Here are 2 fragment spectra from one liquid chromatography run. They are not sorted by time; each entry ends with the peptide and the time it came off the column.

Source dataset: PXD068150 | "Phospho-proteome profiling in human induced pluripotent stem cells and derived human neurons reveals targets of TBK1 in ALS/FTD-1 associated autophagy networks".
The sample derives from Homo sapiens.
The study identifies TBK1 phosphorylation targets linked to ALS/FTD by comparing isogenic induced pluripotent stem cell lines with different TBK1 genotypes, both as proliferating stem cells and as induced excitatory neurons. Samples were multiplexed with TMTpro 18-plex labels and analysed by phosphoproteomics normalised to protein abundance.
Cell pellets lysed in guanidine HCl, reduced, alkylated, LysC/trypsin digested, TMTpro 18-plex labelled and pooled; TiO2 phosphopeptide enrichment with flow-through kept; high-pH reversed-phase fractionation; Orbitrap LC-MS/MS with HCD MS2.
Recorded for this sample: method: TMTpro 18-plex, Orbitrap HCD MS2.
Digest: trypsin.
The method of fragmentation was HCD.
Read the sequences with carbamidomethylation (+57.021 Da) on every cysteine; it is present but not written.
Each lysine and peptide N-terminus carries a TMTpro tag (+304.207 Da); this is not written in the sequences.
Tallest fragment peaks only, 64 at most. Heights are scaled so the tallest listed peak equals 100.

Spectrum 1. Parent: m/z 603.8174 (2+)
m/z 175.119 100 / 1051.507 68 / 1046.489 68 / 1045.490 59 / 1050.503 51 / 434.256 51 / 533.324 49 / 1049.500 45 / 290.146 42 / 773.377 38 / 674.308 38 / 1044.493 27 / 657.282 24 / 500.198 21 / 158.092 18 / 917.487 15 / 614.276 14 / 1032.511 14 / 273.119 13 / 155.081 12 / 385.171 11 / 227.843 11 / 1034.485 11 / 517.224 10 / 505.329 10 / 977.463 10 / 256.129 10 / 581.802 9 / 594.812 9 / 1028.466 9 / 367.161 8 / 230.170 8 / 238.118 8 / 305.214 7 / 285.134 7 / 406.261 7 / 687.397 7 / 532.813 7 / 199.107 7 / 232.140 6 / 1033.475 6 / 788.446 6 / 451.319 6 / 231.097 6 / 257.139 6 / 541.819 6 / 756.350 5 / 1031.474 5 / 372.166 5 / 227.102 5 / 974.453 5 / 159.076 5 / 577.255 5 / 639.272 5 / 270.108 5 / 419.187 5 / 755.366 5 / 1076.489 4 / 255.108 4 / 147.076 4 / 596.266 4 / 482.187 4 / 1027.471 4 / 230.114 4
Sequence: EVPGTEDR
ID confidence: 99%
Not ruled out: none
Fragment assignments:
* 175.119 = y1
* 434.256 = b1
* 533.324 = b2
* 290.146 = y2
* 773.377 = y7
* 674.308 = y6
* 657.282 = y6-NH3
* 500.198 = int(PGTED)
* 158.092 = y1-NH3
* 917.487 = b6
* 1032.511 = b7
* 273.119 = y2-NH3
* 155.081 = int(PG)
* 385.171 = int(PGTE)
* 505.329 = a2
* 256.129 = int(PGT)
* 594.812 = precursor-H2O²⁺
* 238.118 = int(PGT-H2O)
* 305.214 = cleaved tag
* 406.261 = a1
* 687.397 = b4
* 788.446 = b5
* 231.097 = int(TE)
* 756.350 = y7-NH3
* 159.076 = int(GT)
* 577.255 = y5
* 419.187 = y3
* 755.366 = y7-H2O
RT (min): 87.8

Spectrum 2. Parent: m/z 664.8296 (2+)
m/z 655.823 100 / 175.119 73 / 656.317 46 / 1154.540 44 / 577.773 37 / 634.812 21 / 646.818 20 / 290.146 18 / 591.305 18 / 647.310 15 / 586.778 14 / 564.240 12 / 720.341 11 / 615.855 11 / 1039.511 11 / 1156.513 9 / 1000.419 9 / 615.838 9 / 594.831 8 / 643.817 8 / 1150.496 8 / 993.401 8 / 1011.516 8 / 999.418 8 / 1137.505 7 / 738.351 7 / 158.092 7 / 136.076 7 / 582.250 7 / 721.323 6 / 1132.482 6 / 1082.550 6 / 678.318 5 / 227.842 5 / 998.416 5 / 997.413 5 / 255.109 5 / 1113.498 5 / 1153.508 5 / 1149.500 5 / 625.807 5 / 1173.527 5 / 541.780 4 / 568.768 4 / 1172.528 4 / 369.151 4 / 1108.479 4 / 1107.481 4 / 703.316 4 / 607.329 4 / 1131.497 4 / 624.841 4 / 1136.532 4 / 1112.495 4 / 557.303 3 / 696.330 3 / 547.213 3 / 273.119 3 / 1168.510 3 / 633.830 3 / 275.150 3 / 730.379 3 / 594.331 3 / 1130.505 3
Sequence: GGGDRYEDR
ID confidence: 98%
Not ruled out: none
Fragment assignments:
* 655.823 = precursor-H2O²⁺
* 175.119 = y1
* 656.317 = precursor-NH3²⁺
* 1154.540 = b8
* 577.773 = b8²⁺
* 290.146 = y2
* 591.305 = b4
* 564.240 = y4-H2O
* 720.341 = y5-H2O
* 1039.511 = b7
* 1011.516 = a7
* 1137.505 = b8-NH3
* 738.351 = y5
* 158.092 = y1-NH3
* 136.076 = immonium Y
* 582.250 = y4
* 721.323 = y5-NH3
* 568.768 = b8-H2O²⁺
* 1136.532 = b8-H2O
* 273.119 = y2-NH3
* 730.379 = b5-NH3
RT (min): 59.5